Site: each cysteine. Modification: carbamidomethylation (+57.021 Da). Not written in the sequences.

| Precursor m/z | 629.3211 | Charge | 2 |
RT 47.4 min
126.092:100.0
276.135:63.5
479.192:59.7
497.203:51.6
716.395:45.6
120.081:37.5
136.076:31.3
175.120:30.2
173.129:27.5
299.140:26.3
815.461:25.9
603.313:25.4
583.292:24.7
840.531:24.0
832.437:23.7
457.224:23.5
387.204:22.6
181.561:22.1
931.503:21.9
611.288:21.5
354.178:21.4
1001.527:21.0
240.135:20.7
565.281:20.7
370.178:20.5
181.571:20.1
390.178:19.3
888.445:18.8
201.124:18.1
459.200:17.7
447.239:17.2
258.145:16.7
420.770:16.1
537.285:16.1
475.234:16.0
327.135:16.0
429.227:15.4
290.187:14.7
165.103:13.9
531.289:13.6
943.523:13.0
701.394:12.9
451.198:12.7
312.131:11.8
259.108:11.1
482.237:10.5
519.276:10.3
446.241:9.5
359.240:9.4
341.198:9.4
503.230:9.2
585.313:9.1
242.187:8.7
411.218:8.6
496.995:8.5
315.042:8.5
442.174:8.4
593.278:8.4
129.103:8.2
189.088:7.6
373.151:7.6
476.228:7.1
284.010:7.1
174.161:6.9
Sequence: YYVMK[+42.0106]GDLAR (90%)
Modifications: acetylation on K5
Elemental formula: C57H88N14O16S
Calculated monoisotopic mass: 1256.6223 Da
Error: +4.2 ppm
Cleavages seen: 6 of 9
Protein's organism: Saccharomyces cerevisiae
Matched peaks: 175.120 = y1; 359.240 = y3; 531.289 = y5; 701.394 = y6; 832.437 = y7; 931.503 = y8; 327.135 = b2; 299.140 = a2; 126.092 = imm(K(ac)-NH3); 136.076 = imm(Y)

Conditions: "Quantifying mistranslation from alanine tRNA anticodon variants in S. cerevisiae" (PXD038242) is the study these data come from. The sample analysed here came from Saccharomyces cerevisiae. Sample details: material: cells; medium: medium lacking leucine and uracil. Protease used: trypsin. Instrument = Orbitrap Eclipse; fragmentation = HCD.